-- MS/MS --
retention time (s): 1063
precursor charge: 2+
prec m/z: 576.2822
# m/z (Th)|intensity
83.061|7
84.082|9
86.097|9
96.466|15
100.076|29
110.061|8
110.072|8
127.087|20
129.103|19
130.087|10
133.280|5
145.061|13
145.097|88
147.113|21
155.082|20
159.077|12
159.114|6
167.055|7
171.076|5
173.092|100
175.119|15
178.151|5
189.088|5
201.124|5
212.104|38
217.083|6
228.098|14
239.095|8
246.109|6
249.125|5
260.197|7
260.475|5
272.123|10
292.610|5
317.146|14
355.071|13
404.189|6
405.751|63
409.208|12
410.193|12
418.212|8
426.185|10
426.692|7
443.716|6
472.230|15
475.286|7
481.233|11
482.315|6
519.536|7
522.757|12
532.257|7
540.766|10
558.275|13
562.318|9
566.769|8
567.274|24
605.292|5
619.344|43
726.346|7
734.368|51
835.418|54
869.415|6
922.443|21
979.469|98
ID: ATGSTDGSTNLK
Reliability: 0.99
Modified residues: none
Molecular formula: C45H78N14O21
Monoisotopic mass: 1150.5466 Da
Mass error: +2.8 ppm
Cleavages seen: 10 of 11
Precursor neutral mass: 1150.550 Da
Peptide ends: one end was not made by the enzyme
Peaks accounted for: {"y(1)": 147.11, "y(2)": 260.20, "y(4)": 475.29, "y(5)": 562.32, "y(6)": 619.34, "y(7)": 734.37, "y(8)": 835.42, "y(8)++": 418.21, "y(9)": 922.44, "y(10)": 979.47, "y(11)++": 540.77, "b(2)": 173.09, "b(4)": 317.15, "y(1)-H2O": 129.10, "y(1)-NH3": 130.09, "y(8)-H2O++": 409.21, "y(10)-H2O++": 481.23, "b(2)-H2O": 155.08, "b(3)-H2O": 212.10, "a(2)": 145.10, "precursor-H2O++": 567.27, "internal GS": 145.06, "internal TG": 159.08, "internal ST-H2O": 171.08, "internal ST": 189.09, "internal TD": 217.08, "internal TGS-H2O": 228.10, "internal TGS": 246.11, "imm. K-NH3": 84.08, "imm. L/I": 86.10}

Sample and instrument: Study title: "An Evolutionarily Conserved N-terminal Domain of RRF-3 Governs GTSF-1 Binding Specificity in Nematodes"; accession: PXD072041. The study's record names Caenorhabditis briggsae and Pristionchus pacificus. Recorded for this sample: material: whole animals (gravid adults); genotype: wild type; treatment: IgG control (rabbit IgG); time: adult; extract: immunoprecipitation. Digestion protease: trypsin. Instrument: Q Exactive Plus, HCD.